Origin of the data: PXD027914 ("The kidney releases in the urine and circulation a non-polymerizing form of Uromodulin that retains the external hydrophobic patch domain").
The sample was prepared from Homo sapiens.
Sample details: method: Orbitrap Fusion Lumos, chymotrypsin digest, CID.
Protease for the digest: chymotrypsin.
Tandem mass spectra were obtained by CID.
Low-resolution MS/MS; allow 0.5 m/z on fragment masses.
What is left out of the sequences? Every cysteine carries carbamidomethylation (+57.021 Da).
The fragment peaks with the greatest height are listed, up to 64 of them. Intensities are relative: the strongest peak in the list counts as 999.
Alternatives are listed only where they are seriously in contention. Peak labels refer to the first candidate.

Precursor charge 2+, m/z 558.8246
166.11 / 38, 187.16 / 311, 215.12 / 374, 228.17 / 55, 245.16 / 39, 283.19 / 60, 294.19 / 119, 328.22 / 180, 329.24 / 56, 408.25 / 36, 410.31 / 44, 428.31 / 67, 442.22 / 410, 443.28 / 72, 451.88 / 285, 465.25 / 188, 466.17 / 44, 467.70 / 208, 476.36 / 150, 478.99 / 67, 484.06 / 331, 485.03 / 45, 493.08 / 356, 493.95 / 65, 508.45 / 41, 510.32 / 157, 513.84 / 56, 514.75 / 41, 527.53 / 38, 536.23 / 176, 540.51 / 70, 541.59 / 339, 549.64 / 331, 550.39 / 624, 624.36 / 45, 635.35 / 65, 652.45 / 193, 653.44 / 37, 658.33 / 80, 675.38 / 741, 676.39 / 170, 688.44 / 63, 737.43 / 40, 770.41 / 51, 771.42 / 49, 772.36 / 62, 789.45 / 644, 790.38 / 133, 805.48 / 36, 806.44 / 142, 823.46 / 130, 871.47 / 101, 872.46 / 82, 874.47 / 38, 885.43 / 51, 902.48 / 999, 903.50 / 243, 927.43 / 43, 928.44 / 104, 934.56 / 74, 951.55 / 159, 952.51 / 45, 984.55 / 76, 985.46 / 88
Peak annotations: 166.11 -> y1, 187.16 -> a2, 215.12 -> b2, 294.19 -> y2, 328.22 -> b3, 408.25 -> y3, 442.22 -> b4, 443.28 -> b4 M+1, 451.88 -> y8²⁺, 465.25 -> y4, 466.17 -> y4 M+1, 476.36 -> b9²⁺, 508.45 -> y9²⁺, 549.64 -> prec-H2O²⁺, 624.36 -> a6, 635.35 -> b6-NH3, 652.45 -> b6, 653.44 -> b6 M+1, 658.33 -> y6-NH3, 675.38 -> y6, 676.39 -> y6 M+1, 772.36 -> y7-NH3, 789.45 -> y7, 790.38 -> y7 M+1, 805.48 -> b8-H2O, 806.44 -> b8-NH3, 823.46 -> b8, 885.43 -> y8-NH3, 902.48 -> y8, 903.50 -> y8 M+1, 934.56 -> b9-NH3, 951.55 -> b9, 952.51 -> b9 M+1
ID: TLLNPLGNKF
How sure: confident, 99%
PTMs: none
Chemical formula: C52H85N13O14
Precursor mass error: +0.7 ppm
Bond coverage: 8 of 9
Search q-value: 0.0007
Protein match: Protocadherin Fat 4 (FAT4, Q6V0I7)
Residues: 2088-2097
Organism: Homo sapiens
Neutral mass: 1115.635 Da
Order not fixed by the main ion series: P5-L6